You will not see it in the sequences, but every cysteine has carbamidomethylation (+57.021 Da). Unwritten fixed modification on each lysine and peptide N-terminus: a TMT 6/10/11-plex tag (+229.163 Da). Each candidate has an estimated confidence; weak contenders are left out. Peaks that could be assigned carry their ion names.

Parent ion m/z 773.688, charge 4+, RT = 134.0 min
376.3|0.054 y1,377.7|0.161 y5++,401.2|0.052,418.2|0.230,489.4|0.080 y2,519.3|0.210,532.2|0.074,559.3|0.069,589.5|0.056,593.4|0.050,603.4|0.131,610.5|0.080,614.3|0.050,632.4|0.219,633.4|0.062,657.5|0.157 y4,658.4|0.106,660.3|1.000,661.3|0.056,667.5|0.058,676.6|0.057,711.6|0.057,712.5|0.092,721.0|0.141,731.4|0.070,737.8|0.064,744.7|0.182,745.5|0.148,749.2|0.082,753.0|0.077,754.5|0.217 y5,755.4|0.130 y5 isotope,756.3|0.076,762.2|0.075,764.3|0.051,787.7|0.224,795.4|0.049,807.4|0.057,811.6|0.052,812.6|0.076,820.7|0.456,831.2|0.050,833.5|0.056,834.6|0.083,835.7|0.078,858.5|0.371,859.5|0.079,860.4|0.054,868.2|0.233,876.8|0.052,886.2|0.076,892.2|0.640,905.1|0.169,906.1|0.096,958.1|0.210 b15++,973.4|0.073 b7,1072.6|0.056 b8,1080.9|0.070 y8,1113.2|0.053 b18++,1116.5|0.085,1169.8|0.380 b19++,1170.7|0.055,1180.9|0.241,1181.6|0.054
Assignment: GSEIEDLVLLDEESRPVNLPPALK
Posterior probability: 99%
Next best: none
Chemical formula: C132[13C]8H233N31[15N]2O44 | Matched intensity: 19% | Backbone bonds with an ion: 9 of 23 | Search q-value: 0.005 | Protein match: CDKN2A-interacting protein (CDKN2AIP, Q9NXV6) | Position in protein: 551-574

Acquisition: This one is from Homo sapiens. Experimental condition: fraction: 2. Digestion: trypsin. These are CID spectra acquired on Orbitrap Fusion Lumos. MS2 resolution: low (0.5 m/z tolerance).